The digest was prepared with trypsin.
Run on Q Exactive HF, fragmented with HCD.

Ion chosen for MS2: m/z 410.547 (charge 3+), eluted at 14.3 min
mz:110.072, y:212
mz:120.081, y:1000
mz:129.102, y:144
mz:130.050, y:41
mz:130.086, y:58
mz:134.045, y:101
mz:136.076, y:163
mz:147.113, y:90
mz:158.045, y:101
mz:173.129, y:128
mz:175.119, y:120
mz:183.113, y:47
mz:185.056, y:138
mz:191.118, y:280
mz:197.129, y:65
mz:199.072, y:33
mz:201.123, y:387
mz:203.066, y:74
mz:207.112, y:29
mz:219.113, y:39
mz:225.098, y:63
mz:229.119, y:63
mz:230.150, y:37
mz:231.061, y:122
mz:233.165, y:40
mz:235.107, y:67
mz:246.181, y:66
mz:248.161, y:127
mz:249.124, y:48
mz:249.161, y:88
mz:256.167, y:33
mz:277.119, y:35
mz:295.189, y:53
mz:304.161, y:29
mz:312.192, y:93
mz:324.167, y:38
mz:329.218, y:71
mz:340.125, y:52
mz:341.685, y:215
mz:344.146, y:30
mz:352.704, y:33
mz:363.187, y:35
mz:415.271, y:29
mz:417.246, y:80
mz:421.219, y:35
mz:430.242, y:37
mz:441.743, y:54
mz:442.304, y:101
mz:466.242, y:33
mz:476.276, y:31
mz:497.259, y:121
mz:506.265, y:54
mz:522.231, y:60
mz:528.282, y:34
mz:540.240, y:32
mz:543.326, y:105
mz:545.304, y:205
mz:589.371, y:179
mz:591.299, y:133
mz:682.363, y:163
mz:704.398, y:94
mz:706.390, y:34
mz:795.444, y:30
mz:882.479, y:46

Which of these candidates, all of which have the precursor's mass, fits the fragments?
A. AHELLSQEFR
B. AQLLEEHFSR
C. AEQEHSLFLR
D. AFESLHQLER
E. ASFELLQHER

D, sequence AFESLHQLER. The b and y ion matches total 1 for A, 1 for B, 1 for C, 11 for D and 5 for E.

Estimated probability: 99%
Peak labels: y1 +R (175.12); y2 +E (304.16); y3 +L (417.25); y4 +Q (545.30); y5 +H (682.36); y5++ (341.69); y6 +L (795.44); y7 +S (882.48); y7++ (441.74); y8++ +E (506.27); b2 +AF (219.11); y4-NH3 (528.28); y8-H2O++ (497.26); a2 (191.12); int SL-CO (173.13); int SL-H2O (183.11); int SL (201.12); int FE-CO (249.12); int FE (277.12); int SLHQ (466.24); immonium H (110.07); immonium F (120.08)